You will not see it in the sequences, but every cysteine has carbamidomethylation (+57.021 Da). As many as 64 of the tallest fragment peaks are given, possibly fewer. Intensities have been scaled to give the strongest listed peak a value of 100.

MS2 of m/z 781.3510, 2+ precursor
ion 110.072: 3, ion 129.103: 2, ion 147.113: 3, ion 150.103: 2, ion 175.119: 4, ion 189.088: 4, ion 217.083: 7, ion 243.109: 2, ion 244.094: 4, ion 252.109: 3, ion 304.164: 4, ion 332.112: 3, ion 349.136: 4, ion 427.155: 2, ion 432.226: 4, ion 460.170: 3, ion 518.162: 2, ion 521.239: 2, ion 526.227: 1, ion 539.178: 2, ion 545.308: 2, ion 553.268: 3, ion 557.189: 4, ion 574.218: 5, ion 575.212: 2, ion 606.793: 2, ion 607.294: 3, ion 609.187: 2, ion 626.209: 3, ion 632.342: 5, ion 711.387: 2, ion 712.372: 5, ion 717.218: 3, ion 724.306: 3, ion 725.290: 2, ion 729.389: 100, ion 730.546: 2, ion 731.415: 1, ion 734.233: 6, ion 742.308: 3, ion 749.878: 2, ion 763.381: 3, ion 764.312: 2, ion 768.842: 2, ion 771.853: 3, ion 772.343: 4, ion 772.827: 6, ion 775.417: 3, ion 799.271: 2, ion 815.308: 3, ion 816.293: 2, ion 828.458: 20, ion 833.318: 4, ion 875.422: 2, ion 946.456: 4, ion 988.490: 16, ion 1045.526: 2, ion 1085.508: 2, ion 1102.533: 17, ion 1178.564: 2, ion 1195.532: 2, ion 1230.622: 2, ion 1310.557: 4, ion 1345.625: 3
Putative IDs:
  SEDQNCVPSLQER	99%
Elemental formula: C61H100N20O26S | Monoisotopic mass: 1560.6838 Da | Error: +2.3 ppm | Explained intensity: 75% | Cleavages seen: 11 of 12
Ions assigned:
ion 110.072: 3 <unknown>, ion 129.103: 2 <unknown>, ion 147.113: 3 <unknown>, ion 150.103: 2 <unknown>, ion 175.119: 4 <y1>, ion 189.088: 4 <a2>, ion 217.083: 7 <b2>, ion 243.109: 2 <int. QN>, ion 244.094: 4 <int. DQ>, ion 252.109: 3 <unknown>, ion 304.164: 4 <y2>, ion 332.112: 3 <b3>, ion 349.136: 4 <unknown>, ion 427.155: 2 <unknown>, ion 432.226: 4 <y3>, ion 460.170: 3 <b4>, ion 518.162: 2 <unknown>, ion 521.239: 2 <unknown>, ion 526.227: 1 <unknown>, ion 539.178: 2 <unknown>, ion 545.308: 2 <y4>, ion 553.268: 3 <unknown>, ion 557.189: 4 <b5-NH3>, ion 574.218: 5 <b5>, ion 575.212: 2 <unknown>, ion 606.793: 2 <y10-H2O^2+>, ion 607.294: 3 <y10-NH3^2+>, ion 609.187: 2 <unknown>, ion 626.209: 3 <unknown>, ion 632.342: 5 <y5>, ion 711.387: 2 <y6-H2O>, ion 712.372: 5 <y6-NH3>, ion 717.218: 3 <b6-NH3>, ion 724.306: 3 <unknown>, ion 725.290: 2 <unknown>, ion 729.389: 100 <y6>, ion 730.546: 2 <unknown>, ion 731.415: 1 <unknown>, ion 734.233: 6 <b6>, ion 742.308: 3 <unknown>, ion 749.878: 2 <unknown>, ion 763.381: 3 <unknown>, ion 764.312: 2 <unknown>, ion 768.842: 2 <unknown>, ion 771.853: 3 <unknown>, ion 772.343: 4 <precursor-H2O^2+>, ion 772.827: 6 <precursor-NH3^2+>, ion 775.417: 3 <unknown>, ion 799.271: 2 <unknown>, ion 815.308: 3 <b7-H2O>, ion 816.293: 2 <b7-NH3>, ion 828.458: 20 <y7>, ion 833.318: 4 <b7>, ion 875.422: 2 <unknown>, ion 946.456: 4 <unknown>, ion 988.490: 16 <y8>, ion 1045.526: 2 <unknown>, ion 1085.508: 2 <y9-NH3>, ion 1102.533: 17 <y9>, ion 1178.564: 2 <unknown>, ion 1195.532: 2 <unknown>, ion 1230.622: 2 <unknown>, ion 1310.557: 4 <unknown>, ion 1345.625: 3 <y11>

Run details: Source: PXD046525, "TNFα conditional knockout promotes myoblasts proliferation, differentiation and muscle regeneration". Organism of origin: Mus musculus. Recorded for this sample: material: primary myoblasts; genotype: floxed control (Tnf flox); time: 2 days differentiation; extract: nuclear protein fraction. The digest was prepared with trypsin. Fragmentation by HCD; spectra measured on Orbitrap Exploris 480.